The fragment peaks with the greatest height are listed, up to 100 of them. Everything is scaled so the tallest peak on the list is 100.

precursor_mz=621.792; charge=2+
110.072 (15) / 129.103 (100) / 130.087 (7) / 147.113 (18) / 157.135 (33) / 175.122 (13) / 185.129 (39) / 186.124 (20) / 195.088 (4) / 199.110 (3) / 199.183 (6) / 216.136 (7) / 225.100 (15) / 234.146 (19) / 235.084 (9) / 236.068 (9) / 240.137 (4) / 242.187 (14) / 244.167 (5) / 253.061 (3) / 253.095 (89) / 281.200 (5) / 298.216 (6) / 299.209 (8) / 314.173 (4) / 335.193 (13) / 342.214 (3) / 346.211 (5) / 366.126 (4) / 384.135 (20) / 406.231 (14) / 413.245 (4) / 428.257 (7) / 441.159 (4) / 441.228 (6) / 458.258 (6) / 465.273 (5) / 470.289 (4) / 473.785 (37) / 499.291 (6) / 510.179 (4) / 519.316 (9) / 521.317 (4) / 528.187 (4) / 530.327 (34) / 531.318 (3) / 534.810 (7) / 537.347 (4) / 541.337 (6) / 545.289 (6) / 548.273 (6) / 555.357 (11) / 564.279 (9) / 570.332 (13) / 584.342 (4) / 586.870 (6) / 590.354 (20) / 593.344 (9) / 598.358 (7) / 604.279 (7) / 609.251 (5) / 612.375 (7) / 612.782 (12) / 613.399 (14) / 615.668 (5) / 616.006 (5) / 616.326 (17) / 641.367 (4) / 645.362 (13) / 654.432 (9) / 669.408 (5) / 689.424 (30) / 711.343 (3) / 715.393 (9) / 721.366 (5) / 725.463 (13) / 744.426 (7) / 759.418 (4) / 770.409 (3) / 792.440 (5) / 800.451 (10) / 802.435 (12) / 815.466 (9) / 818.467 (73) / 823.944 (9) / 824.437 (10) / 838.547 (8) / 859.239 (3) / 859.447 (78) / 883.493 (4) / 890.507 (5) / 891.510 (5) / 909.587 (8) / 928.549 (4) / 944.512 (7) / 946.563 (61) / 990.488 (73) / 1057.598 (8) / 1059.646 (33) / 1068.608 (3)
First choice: DHMGSVASPWR
P(correct): 0.99
Competing matches: n/a
PTMs: none | Chemical formula: C53H79N17O16S | Monoisotopic mass: 1241.5611 Da | Intensity explained: 30% | Backbone bonds with an ion: 9 of 10 | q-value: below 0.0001 | Order not fixed by the main ion series: P9-W10
Peak assignments: 110.07 imm. H, 175.12 y1+, 225.10 a2+, 235.08 b2-H2O+, 253.10 b2+, 366.13 b3-H2O+, 384.14 b3+, 441.16 b4+, 441.23 y3-NH3+, 458.26 y3+, 510.18 b5-H2O+, 528.19 b5+, 545.29 y4+, 564.28 y10++, 609.25 b6-H2O+, 612.78 precursor-H2O++, 616.33 y5+, 715.39 y6+, 802.44 y7+, 859.45 y8+, 990.49 y9+
Probable second peptide in the scan: AIIKEVALATSK [z=2] - 147.11 y1+, 185.13 b2+, 234.15 y2+, 298.22 b3+, 335.19 y3+, 406.23 y4+, 519.32 y5+, 555.36 b5+, 590.35 y6+, 689.42 y7+, 725.46 b7+, 818.47 y8+, 838.55 b8+, 909.59 b9+, 946.56 y9+, 1059.65 y10+

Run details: The biological source of the sample is Acididesulfobacillus acetoxydans. Recorded for this sample: strain: DSM 29876; material: cells; medium: anoxic basal medium with glycerol and yeast extract; time: mid-exponential phase; treatment: nitrate as electron acceptor (20 mM nitrate). Protease: trypsin. Peptides were fragmented with HCD and the spectra were recorded on Orbitrap Exploris 480.